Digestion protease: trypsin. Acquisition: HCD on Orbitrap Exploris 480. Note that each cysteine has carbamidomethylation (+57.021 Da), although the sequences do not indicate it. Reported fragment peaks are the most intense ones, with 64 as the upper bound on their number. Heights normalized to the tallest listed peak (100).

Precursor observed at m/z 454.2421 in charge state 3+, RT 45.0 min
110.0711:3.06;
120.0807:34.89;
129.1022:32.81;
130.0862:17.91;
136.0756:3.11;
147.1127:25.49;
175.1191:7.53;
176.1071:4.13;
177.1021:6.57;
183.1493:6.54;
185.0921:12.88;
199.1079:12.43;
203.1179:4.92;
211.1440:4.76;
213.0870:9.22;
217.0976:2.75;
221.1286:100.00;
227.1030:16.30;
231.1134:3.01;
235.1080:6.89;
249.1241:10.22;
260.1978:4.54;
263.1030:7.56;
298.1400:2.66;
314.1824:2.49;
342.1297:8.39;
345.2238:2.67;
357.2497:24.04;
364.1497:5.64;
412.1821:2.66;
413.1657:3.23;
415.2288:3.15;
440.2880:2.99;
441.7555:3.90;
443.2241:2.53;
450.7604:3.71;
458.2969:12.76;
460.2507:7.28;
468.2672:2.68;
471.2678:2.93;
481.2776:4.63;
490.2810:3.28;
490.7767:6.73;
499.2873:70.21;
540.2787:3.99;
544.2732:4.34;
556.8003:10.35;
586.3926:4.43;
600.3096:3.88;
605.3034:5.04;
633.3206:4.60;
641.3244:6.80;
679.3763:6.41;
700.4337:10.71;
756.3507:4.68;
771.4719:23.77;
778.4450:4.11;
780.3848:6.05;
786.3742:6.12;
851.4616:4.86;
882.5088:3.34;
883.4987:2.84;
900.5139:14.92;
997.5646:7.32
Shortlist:
1. TFDPEANKTPIK (very strong)
Formula: C61H97N15O20; Calculated mass: 1359.7034 Da; Mass error: +0.8 ppm; Bonds covered: 10 of 11; Neutral mass: 1359.704 Da; Stretches of unproven order: T1-F2
Peak assignments: 147.1127 is y1, 260.1978 is y2, 357.2497 is y3, 458.2969 is y4, 586.3926 is y5, 700.4337 is y6, 771.4719 is y7, 900.5139 is y8, 450.7604 is y8++, 997.5646 is y9, 499.2873 is y9++, 556.8003 is y10++, 249.1241 is b2, 364.1497 is b3, 129.1022 is y1-H2O, 130.0862 is y1-NH3, 440.2880 is y4-H2O, 882.5088 is y8-H2O, 441.7555 is y8-H2O++, 490.2810 is y9-H2O++, 490.7767 is y9-NH3++, 231.1134 is b2-H2O, 221.1286 is a2, 183.1493 is internal-PI-CO, 185.0921 is internal-DP-CO, 199.1079 is internal-TP, 211.1440 is internal-PI, 213.0870 is internal-DP, 227.1030 is internal-PE, 235.1080 is internal-FD-CO, 263.1030 is internal-FD, 298.1400 is internal-PEA, 314.1824 is internal-ANK, 342.1297 is internal-DPE, 412.1821 is internal-PEAN, 413.1657 is internal-DPEA, 415.2288 is internal-ANKT, 443.2241 is internal-EANK, 540.2787 is internal-PEANK, 641.3244 is internal-PEANKT, 120.0807 is imm. F